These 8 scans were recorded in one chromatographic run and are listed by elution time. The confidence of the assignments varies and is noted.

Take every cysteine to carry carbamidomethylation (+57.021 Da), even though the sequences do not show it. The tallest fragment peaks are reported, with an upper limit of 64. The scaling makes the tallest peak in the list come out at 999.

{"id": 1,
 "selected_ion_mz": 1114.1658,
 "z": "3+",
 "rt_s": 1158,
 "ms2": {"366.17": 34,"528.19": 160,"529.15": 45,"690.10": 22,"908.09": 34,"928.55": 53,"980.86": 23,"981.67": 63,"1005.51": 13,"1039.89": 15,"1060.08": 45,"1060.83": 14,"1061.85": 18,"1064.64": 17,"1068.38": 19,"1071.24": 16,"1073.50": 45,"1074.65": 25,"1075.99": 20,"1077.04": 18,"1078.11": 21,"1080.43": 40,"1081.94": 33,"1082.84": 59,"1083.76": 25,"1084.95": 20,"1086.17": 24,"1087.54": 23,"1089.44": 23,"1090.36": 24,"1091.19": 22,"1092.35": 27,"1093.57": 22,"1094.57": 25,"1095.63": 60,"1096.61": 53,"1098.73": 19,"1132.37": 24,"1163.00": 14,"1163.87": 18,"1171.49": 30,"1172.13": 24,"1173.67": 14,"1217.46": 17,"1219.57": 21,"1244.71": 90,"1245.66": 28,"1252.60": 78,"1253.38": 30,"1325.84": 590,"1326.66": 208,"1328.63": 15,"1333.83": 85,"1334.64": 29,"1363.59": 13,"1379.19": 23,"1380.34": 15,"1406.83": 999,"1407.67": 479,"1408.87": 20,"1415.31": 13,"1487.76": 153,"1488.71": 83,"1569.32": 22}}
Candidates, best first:
#1 VTEESVPSGENQSVTGGDEEAVDEYQELNAR as its M+2 isotope	50%
#2 other	50%
Fragment ions:
528.19 b(5)-H2O
529.15 b(5)-H2O 13C
1219.57 y(10)-NH3

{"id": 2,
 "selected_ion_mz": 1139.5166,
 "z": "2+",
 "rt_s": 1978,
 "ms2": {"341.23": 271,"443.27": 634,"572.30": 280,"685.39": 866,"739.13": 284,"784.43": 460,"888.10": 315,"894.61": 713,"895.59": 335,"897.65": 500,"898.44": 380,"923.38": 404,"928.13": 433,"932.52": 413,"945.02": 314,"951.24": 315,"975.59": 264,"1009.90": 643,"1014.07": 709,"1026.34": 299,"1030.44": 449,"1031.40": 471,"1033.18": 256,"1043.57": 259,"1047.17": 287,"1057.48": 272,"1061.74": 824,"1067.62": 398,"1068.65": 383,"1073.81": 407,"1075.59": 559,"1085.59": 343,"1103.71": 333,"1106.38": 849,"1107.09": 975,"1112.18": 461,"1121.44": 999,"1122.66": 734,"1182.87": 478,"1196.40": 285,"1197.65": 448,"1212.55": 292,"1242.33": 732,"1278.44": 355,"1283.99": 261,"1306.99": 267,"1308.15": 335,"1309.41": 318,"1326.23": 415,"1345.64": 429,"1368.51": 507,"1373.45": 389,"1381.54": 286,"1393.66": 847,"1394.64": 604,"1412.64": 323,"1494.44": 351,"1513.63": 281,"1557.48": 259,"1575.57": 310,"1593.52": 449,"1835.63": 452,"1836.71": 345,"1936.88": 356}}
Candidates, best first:
#1 EM(ox)EEETTDDN(deam)GILVLEPAQK	85%
#2 other	15%
Chemical formula: C94H152N22O41S; Matched intensity: 21%; Cleavages seen: 9 of 19; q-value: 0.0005
Fragment ions:
443.27 y(4)
572.30 y(5)
685.39 y(6)
784.43 y(7)
897.65 y(8)
1067.62 y(10)
1182.87 y(11)
1381.54 b(12)
1412.64 y(13)
1494.44 b(13)
1513.63 y(14)
1593.52 b(14)
1835.63 b(16)
1836.71 b(16) 13C

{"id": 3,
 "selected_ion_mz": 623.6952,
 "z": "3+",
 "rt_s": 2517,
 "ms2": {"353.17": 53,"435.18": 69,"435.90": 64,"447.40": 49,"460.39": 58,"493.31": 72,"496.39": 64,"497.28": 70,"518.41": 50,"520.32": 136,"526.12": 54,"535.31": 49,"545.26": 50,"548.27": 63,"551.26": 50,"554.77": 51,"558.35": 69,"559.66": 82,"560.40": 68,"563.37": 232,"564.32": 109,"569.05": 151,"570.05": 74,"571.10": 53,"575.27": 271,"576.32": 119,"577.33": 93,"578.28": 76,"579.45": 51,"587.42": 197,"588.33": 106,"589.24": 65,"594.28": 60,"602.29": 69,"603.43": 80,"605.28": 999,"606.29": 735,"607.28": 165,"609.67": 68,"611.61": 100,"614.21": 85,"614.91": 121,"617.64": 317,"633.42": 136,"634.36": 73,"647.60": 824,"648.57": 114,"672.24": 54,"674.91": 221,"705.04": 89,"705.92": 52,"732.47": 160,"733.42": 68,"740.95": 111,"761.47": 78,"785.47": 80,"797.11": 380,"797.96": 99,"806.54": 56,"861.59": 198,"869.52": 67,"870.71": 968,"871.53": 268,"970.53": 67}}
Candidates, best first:
#1 KFALDPLITHVLPFEK as its M+1 isotope	99%
Chemical formula: C91H142N20O22; Matched intensity: 46%; Cleavages seen: 10 of 15; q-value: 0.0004
Fragment ions:
460.39 b(4)
520.32 y(4)
558.35 b(5)-NH3
569.05 b(10)++
575.27 b(5)
576.32 b(5) 13C
617.64 prec-H2O+++
633.42 y(5)
634.36 y(5) 13C
647.60 y(11)++
674.91 b(12)++
705.04 y(12)++
732.47 y(6)
733.42 y(6) 13C
761.47 y(13)++
785.47 b(7)
797.11 y(14)++ or b(14)++
861.59 b(15)++ or y(15)-H2O++
869.52 y(7)
870.71 y(15)++
970.53 y(8)

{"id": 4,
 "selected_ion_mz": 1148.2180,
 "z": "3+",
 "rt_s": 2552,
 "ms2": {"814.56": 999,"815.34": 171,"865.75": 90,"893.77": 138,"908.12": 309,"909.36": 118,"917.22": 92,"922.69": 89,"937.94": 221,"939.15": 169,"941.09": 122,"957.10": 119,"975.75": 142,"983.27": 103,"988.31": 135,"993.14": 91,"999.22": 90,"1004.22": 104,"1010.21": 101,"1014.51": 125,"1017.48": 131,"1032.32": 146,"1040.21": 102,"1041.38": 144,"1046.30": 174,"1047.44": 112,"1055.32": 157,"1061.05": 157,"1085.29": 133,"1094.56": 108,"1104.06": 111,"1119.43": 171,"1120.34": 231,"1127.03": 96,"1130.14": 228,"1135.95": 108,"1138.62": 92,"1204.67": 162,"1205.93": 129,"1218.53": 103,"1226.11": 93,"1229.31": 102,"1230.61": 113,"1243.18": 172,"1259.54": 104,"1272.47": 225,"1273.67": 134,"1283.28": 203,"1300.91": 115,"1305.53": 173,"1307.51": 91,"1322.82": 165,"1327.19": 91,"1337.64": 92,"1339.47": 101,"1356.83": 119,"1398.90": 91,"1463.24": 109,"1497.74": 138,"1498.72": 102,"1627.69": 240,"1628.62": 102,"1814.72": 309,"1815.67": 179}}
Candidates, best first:
#1 KAPSIQGQFYYISDDTPPQSYDDLTYTLSK as its M+1 isotope	90%
Chemical formula: C156H229N35O53; Matched intensity: 30%; Cleavages seen: 6 of 29; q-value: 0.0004
Fragment ions:
814.56 y(14)++
908.12 b(16)++
1055.32 y(9)
1120.34 b(10)
1218.53 y(10)
1305.53 y(11)
1497.74 b(26)++
1627.69 y(14)
1628.62 y(14) 13C
1814.72 b(16)
1815.67 b(16) 13C

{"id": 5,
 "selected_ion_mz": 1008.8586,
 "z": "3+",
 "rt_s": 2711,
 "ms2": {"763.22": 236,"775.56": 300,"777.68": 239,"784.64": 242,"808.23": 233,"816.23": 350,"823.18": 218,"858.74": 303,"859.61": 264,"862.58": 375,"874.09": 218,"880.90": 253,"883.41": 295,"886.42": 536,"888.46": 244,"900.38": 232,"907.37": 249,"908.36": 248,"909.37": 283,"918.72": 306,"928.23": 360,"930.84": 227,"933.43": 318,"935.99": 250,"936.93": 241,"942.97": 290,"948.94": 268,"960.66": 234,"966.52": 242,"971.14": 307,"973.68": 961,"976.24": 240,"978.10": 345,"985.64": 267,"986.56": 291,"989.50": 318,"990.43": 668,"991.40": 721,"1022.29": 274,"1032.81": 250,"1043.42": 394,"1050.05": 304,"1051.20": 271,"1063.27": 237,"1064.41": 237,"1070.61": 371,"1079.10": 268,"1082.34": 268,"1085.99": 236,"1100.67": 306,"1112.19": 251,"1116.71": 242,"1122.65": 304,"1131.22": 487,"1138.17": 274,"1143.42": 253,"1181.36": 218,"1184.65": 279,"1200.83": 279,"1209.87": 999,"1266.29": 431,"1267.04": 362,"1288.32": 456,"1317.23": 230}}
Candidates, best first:
#1 ELHLLGVQVQQFQDVATHLQTAYAGEK as its M+1 isotope	75%
#2 other	25%
Fragment ions:
816.23 y(15)++
989.50 b(9)
1079.10 b(19)++
1143.42 b(20)++
1181.36 y(21)++
1209.87 y(22)++
1266.29 y(23)++

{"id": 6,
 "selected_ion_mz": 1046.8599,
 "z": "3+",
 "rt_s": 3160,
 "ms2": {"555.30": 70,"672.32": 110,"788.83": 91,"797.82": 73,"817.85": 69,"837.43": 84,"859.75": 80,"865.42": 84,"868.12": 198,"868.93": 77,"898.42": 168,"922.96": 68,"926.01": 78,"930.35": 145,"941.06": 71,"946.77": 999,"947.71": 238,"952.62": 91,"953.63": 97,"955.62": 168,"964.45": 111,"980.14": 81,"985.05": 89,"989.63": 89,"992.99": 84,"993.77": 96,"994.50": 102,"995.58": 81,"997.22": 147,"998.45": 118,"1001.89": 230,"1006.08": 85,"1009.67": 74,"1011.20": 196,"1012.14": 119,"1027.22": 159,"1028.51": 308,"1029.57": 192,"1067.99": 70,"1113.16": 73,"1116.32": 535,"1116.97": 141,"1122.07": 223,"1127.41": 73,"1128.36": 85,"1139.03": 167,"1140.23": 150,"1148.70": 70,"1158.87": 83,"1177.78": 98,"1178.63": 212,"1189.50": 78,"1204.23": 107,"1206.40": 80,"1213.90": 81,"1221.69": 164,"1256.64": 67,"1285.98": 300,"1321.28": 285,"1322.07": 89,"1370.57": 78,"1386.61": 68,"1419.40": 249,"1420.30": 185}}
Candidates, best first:
#1 WNPVAGASGYLILYAPLTEGLAGDEKEM(ox)R as its M+1 isotope	80%
#2 WNPVAGASGYLILYAP(ox)LTEGLAGDEKEMR as its M+1 isotope	10%
These differ only in where the modification sits.
Fragment ions, assuming the first:
788.83 b(15)++
837.43 b(16)++
898.42 y(16)++
946.77 y(27)+++
1028.51 b(20)-H2O++
1067.99 y(19)++
1116.32 b(11)
1221.69 y(22)++
1285.98 y(24)++
1321.28 y(25)++
1370.57 y(26)++
1419.40 y(27)++

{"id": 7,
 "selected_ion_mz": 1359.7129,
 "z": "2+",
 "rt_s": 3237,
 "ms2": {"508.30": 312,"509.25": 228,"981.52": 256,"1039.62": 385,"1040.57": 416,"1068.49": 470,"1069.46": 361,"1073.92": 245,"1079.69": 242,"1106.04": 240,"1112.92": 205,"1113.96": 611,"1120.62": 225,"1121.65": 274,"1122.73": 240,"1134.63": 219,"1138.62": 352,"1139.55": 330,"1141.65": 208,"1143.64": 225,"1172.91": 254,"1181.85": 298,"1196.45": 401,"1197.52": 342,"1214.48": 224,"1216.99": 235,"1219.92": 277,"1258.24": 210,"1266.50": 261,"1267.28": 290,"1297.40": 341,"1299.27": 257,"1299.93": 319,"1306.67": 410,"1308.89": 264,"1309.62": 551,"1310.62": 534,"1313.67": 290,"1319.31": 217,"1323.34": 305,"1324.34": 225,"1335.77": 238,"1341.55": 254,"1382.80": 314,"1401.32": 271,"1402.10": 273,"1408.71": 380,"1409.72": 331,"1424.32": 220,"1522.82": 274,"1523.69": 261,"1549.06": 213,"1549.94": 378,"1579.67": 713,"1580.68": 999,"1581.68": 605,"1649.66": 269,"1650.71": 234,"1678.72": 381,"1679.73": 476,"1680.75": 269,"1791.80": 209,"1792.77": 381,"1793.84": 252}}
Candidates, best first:
#1 VSPEIVDSVIVGN(deam)VLQSSSDAIYVAR	85%
#2 other	15%
Chemical formula: C119H196N30O42; Matched intensity: 36%; Cleavages seen: 10 of 25; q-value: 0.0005
Fragment ions:
508.30 y(4)
981.52 y(9)
1039.62 b(10)
1068.49 y(10)
1069.46 y(10) 13C
1120.62 b(11)-H2O
1138.62 b(11)
1196.45 y(11)
1197.52 y(11) 13C
1309.62 y(12)
1408.71 y(13)
1522.82 b(15)
1523.69 y(14)
1580.68 y(15)
1581.68 y(15) 13C
1679.73 y(16)
1680.75 y(16) 13C
1792.77 y(17)
1793.84 y(17) 13C

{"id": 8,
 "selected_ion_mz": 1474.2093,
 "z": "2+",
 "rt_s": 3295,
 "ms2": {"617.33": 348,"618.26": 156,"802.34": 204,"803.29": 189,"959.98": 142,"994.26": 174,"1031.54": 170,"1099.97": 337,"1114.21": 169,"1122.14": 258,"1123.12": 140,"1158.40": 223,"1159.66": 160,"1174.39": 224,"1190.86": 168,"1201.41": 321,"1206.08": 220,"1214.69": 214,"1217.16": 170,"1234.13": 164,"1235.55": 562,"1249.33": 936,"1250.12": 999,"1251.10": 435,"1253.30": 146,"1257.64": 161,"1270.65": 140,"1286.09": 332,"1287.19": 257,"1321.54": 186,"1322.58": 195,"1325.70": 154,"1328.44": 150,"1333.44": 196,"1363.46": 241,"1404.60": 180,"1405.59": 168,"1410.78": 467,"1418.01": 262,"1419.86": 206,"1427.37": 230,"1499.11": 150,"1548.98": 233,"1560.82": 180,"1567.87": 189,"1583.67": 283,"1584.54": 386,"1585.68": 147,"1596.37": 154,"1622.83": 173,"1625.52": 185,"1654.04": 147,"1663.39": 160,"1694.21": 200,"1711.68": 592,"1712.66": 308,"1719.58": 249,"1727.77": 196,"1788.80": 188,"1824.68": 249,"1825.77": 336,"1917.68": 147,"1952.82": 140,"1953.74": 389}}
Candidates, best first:
#1 IYEDSDSALQLQDFYQEVANPLLM(ox)K as its M+1 isotope	70%
#2 IYEDSDSALQLQDFYQEVANP(ox)LLMK as its M+1 isotope	10%
#3 IYEDSDSALQLQDFYQEVAN(deam)PLLM(ox)K	10%
Fragment ions, assuming the first:
617.33 y(5)
618.26 y(5) 13C
802.34 y(7)
994.26 b(9)
1122.14 b(10)
1123.12 b(10) 13C
1158.40 y(10)
1235.55 b(11)
1321.54 y(11)
1363.46 b(12)
1583.67 y(13)
1625.52 b(14)
1711.68 y(14)
1712.66 y(14) 13C
1788.80 b(15)
1824.68 y(15)
1825.77 y(15) 13C
1952.82 y(16)

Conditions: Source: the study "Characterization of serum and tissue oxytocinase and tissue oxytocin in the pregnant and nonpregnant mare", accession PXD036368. Organism(s): Equus caballus. Cleaved with trypsin. Acquisition was done on Orbitrap Fusion. The fragment scans are low resolution (about ±0.5 m/z).